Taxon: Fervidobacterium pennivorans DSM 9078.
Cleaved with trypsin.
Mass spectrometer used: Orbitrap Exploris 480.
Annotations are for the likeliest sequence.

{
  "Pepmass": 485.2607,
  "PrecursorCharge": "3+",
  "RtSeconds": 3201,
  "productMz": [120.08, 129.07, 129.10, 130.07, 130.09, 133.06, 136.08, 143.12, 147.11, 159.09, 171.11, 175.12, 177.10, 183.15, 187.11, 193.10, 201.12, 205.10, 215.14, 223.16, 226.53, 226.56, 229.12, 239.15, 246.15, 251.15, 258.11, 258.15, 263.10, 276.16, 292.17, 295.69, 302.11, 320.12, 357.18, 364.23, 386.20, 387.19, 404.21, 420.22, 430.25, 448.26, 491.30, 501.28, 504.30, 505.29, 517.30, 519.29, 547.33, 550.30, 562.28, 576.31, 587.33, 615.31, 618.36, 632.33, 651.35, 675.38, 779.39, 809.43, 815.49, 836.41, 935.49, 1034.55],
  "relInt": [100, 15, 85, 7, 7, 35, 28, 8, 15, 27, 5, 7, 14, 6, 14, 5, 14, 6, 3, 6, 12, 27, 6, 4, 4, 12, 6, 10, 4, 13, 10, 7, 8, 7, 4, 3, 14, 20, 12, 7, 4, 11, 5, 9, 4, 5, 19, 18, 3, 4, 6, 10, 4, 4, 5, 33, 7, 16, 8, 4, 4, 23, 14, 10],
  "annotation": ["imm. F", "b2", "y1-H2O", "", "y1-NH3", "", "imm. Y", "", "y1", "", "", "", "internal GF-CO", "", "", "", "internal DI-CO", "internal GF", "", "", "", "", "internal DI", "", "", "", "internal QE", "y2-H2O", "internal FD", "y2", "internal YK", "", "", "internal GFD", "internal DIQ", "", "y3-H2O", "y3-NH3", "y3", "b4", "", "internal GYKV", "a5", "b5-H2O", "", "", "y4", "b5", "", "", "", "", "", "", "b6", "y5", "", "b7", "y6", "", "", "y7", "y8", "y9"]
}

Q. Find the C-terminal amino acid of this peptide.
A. K, that is, lysine.

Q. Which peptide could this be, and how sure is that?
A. AGYKVVGFDIQEK
P(correct): 99%